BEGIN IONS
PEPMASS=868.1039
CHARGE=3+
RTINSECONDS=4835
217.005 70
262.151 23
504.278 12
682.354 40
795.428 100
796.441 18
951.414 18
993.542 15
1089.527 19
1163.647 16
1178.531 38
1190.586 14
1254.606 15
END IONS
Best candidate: ERPDAILPTLGGQTGLNM[Oxidation]AM[Oxidation]ELSR [90%]
Calculated mass: 2601.2891 Da
Precursor mass error: +0.3 ppm
Matched intensity: 59%
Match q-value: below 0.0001
Protein: Carbamoyl phosphate synthase large chain (carB, Q8DUP3)
Position in protein: 81-104
Precursor neutral mass: 2601.290 Da
Stretches of unproven order: E1-I6, P8-T9, L10-G11, G12-Q13, T14-M20, E21-L22, S23-R24
Explained peaks: 795.43 -> b7; 682.35 -> b6; 262.15 -> y2; 1163.65 -> b11; 993.54 -> b9; 1254.61 -> y11; 1190.59 -> y11-CH4SO; 504.28 -> y4

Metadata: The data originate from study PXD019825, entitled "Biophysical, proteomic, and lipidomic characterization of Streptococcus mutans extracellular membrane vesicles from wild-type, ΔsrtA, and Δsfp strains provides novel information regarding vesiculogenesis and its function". The sample under study is from Streptococcus mutans serotype C. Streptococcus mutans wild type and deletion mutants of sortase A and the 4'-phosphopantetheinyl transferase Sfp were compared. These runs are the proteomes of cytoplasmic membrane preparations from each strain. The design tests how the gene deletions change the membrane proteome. The sample: material: cytoplasmic membrane; medium: Terleckyj defined medium; genotype: sfp deletion. Digestion protease: trypsin. Acquisition was done on Q Exactive HF.